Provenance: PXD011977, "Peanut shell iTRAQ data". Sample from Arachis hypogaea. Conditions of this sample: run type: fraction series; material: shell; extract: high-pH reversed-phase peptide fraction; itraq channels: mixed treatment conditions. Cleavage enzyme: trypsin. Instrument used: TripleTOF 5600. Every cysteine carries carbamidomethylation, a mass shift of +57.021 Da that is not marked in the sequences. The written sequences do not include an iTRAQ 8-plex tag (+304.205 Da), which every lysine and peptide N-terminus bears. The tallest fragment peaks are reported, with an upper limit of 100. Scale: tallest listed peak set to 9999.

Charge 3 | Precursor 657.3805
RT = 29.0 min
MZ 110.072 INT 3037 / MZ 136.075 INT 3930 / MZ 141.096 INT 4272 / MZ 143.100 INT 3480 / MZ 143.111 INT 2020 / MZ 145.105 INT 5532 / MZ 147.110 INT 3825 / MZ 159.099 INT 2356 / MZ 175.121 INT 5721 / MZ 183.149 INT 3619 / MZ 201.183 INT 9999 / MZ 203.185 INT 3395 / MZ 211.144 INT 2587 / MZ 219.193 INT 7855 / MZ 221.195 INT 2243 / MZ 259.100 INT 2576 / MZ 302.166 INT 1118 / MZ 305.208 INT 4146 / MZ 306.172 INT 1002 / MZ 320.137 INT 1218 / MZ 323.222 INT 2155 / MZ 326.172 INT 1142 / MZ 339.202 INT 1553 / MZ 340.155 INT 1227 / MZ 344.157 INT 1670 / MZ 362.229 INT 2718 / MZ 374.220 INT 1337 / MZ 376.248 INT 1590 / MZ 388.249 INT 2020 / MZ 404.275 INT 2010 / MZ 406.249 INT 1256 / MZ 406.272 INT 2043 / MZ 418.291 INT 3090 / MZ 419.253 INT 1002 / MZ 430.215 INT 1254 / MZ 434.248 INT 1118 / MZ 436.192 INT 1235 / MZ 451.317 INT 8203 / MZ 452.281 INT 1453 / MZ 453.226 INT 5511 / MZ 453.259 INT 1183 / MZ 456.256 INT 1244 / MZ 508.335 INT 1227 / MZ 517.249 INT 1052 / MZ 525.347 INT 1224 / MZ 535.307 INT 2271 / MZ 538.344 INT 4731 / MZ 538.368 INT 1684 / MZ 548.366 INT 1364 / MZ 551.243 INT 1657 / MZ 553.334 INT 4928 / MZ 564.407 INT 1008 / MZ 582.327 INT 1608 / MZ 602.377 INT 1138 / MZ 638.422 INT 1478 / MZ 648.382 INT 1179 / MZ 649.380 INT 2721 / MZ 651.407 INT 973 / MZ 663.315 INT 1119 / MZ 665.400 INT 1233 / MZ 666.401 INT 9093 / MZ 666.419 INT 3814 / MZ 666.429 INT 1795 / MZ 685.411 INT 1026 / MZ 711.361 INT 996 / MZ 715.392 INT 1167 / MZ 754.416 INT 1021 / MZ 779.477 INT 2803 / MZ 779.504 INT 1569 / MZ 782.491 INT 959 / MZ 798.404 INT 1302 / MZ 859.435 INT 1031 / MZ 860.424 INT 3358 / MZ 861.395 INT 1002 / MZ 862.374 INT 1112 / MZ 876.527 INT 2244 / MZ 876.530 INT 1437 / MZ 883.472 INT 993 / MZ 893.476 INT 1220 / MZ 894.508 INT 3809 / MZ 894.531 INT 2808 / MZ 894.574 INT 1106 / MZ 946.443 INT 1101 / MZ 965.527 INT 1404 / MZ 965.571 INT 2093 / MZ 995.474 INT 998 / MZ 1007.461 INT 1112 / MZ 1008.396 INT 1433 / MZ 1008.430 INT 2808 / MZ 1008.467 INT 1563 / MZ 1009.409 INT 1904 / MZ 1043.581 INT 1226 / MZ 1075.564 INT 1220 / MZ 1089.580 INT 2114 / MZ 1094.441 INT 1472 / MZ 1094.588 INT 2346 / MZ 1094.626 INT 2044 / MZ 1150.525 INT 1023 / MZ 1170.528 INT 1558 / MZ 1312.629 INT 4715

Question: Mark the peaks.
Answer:
- 339.202: int(PLQ)
- 451.317: y1
- 538.344: y2
- 553.334: b2
- 638.422: a3
- 649.380: y3-NH3
- 666.401: y3
- 666.419: b3
- 779.504: b4
- 876.527: b5-H2O
- 876.530: y5
- 894.531: b5
- 965.571: b6
- 1094.588: b7

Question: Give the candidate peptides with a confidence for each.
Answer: TFLIDAEPLQSK, confident, 99%

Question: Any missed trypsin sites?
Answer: Zero.

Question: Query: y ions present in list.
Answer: y1, y2, y3 and y5.

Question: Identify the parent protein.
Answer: FACT complex subunit (Ahy_B03g062913, A0A444ZVS2), residues 317 to 328.